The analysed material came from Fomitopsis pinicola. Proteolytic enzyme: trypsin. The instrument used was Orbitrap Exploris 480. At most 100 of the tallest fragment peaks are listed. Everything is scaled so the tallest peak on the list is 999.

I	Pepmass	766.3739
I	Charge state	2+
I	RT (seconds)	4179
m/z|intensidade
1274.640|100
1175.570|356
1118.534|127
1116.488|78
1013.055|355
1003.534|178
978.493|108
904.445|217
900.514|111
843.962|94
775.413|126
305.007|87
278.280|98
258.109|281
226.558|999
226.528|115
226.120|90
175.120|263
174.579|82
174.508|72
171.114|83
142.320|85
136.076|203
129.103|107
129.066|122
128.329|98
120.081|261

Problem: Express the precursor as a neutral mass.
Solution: In daltons, 1530.733, from (m/z − 1.00728) × 2.

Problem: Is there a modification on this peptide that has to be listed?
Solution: Modifications to report: none.

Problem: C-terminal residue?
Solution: R, arginine.

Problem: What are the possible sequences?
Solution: AGEVGDVEWSVIDR
How sure: high

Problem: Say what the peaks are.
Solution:
1175.57: y10+
258.11: b3+
175.12: y1+
904.45: y7+
1003.53: y8+
775.41: y6+
129.07: b2+
1274.64: y11+

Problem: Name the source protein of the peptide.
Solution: Ferrochelatase (FOMPIDRAFT_81168, S8DP44, Fomitopsis schrenkii), residues 140 to 153.